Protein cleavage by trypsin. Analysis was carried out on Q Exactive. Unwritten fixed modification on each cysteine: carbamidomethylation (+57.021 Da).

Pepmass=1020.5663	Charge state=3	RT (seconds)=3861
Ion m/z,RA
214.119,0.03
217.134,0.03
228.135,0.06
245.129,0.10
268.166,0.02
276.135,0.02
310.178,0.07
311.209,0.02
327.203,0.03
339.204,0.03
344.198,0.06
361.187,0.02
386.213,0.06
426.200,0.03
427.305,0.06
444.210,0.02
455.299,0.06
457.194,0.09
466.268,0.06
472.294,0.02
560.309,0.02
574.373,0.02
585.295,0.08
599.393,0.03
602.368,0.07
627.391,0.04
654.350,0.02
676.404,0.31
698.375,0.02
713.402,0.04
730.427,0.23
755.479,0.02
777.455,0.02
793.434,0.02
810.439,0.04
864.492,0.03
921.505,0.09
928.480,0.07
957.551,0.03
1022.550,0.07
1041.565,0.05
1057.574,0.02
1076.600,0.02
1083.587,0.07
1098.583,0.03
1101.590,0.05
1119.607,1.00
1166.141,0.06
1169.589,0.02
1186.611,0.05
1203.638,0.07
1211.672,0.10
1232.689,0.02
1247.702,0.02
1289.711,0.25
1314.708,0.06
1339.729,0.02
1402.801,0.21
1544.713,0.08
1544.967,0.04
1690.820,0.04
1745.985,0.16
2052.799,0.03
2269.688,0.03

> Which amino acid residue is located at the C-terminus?
It is lysine (K).

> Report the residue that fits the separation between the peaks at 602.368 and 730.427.
For a gap of 128.059, the match is glutamine (Q), with residue mass 128.059.

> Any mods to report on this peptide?
Nope.

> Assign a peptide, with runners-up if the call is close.
1. KINVFQPTEEKPFVLGLPTGSTPLGVYK (prob. 0.99)

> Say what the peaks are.
214.119 NV internal | 217.134 PF-CO internal | 228.135 IN internal | 245.129 PF internal | 268.166 GLP internal | 276.135 FQ internal | 310.178 y2 | 327.203 INV internal | 339.204 b3-NH3 | 344.198 PFV internal | 361.187 NVF internal | 427.305 a4 | 444.210 PTGST internal | 455.299 b4 | 457.194 PTEE internal | 466.268 y4 | 472.294 KPFV internal | 560.309 y11++ | 574.373 a5 | 585.295 b10-NH3++ | 602.368 b5 | 627.391 PFVLGL internal | 676.404 y6 | 713.402 b6-NH3 | 730.427 b6 | 777.455 y7 | 864.492 y8 | 921.505 y9 | 1022.550 y10 | 1057.574 b9 | 1101.590 y11-H2O | 1119.607 y11 | 1169.589 b10-NH3 | 1186.611 b10 | 1232.689 y12 | 1289.711 y13 | 1314.708 b11 | 1402.801 y14 | 1745.985 y17